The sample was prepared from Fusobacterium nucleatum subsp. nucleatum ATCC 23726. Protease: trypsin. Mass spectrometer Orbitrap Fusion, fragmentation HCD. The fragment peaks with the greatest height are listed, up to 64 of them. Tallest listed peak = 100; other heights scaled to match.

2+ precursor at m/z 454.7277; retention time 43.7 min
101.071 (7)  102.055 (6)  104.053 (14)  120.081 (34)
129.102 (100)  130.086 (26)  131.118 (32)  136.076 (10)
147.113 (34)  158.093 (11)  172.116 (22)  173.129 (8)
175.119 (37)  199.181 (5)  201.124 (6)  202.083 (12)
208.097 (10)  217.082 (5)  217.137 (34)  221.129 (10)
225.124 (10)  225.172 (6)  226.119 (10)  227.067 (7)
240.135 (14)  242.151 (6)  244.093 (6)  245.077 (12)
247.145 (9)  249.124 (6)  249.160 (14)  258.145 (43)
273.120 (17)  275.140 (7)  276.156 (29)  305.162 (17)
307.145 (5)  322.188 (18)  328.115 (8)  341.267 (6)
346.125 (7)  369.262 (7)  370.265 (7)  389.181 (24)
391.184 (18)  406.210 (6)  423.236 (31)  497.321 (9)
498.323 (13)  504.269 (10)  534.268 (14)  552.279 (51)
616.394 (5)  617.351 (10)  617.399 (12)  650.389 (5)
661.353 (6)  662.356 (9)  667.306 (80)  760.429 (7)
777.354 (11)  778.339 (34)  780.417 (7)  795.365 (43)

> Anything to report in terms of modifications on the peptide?
No, there is none to report.

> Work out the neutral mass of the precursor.
Neutral mass = 2 × (m/z − 1.00728) = 907.441 Da.

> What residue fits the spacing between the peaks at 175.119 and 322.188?
The step is 147.069; phenylalanine (F) has residue mass 147.068 and matches it.

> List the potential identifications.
{"IQDETFR": "99%"}

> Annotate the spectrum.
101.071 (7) [Q immonium]  102.055 (6) [E immonium]  104.053 (14) [n/a]  120.081 (34) [F immonium]
129.102 (100) [n/a]  130.086 (26) [n/a]  131.118 (32) [n/a]  136.076 (10) [n/a]
147.113 (34) [n/a]  158.093 (11) [y1-NH3]  172.116 (22) [n/a]  173.129 (8) [n/a]
175.119 (37) [y1]  199.181 (5) [n/a]  201.124 (6) [n/a]  202.083 (12) [n/a]
208.097 (10) [n/a]  217.082 (5) [n/a]  217.137 (34) [n/a]  221.129 (10) [n/a]
225.124 (10) [b2-NH3]  225.172 (6) [n/a]  226.119 (10) [n/a]  227.067 (7) [n/a]
240.135 (14) [n/a]  242.151 (6) [b2]  244.093 (6) [n/a]  245.077 (12) [n/a]
247.145 (9) [n/a]  249.124 (6) [n/a]  249.160 (14) [n/a]  258.145 (43) [n/a]
273.120 (17) [n/a]  275.140 (7) [n/a]  276.156 (29) [n/a]  305.162 (17) [y2-NH3]
307.145 (5) [n/a]  322.188 (18) [y2]  328.115 (8) [int. DET-H2O]  341.267 (6) [n/a]
346.125 (7) [int. DET]  369.262 (7) [n/a]  370.265 (7) [n/a]  389.181 (24) [y6-H2O++]
391.184 (18) [n/a]  406.210 (6) [y3-NH3]  423.236 (31) [y3]  497.321 (9) [n/a]
498.323 (13) [n/a]  504.269 (10) [n/a]  534.268 (14) [y4-H2O]  552.279 (51) [y4]
616.394 (5) [n/a]  617.351 (10) [n/a]  617.399 (12) [n/a]  650.389 (5) [n/a]
661.353 (6) [n/a]  662.356 (9) [n/a]  667.306 (80) [y5]  760.429 (7) [n/a]
777.354 (11) [y6-H2O]  778.339 (34) [y6-NH3]  780.417 (7) [n/a]  795.365 (43) [y6]

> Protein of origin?
Organic solvent tolerance protein OstA (HMPREF0397_0253, D5RAL8), residues 969 to 975.

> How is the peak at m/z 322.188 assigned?
The annotation at m/z 322.188 is y2, which stands for the last 2 residues (FR), charge 1+.

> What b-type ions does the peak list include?
b2.